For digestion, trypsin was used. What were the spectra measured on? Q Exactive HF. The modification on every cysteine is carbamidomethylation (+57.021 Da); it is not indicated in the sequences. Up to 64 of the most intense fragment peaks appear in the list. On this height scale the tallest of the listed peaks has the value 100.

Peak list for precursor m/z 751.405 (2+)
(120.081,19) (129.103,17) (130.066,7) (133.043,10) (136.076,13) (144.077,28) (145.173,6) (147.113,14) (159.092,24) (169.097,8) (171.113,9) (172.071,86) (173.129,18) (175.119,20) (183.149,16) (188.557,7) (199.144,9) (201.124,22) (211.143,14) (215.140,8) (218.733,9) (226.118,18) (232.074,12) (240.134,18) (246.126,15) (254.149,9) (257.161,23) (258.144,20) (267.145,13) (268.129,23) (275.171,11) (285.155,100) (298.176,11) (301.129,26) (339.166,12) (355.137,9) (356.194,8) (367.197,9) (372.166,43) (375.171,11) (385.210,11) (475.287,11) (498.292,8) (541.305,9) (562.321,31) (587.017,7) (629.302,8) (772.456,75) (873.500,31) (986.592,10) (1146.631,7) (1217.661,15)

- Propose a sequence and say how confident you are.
  #1 NGLACITPISSLQK | 99%

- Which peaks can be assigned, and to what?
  {"y1": 147.113, "y2": 275.171, "y4": 475.287, "y5": 562.321, "y7": 772.456, "y8": 873.500, "y9": 986.592, "y10": 1146.631, "y11": 1217.661, "b2": 172.071, "b3": 285.155, "b4": 356.194, "b6": 629.302, "y1-H2O": 129.103, "y2-NH3": 258.144, "b3-H2O": 267.145, "b3-NH3": 268.129, "b4-NH3": 339.166, "a2": 144.077, "a3": 257.161, "internal GL": 171.113, "internal IS-CO": 173.129, "internal PI-CO": 183.149, "internal IS": 201.124, "internal PI": 211.143, "internal IT": 215.140, "internal AC": 232.074, "internal PIS": 298.176, "internal CIT": 375.171, "internal PISS": 385.210, "internal PISSL": 498.292, "imm C(cam)": 133.043}

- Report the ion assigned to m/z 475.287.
  The peak at m/z 475.287 belongs to y4, i.e. the last 4 residues (SLQK), charge 1+.

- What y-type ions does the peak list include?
  y1, y2, y4, y5, y7, y8, y9, y10 and y11.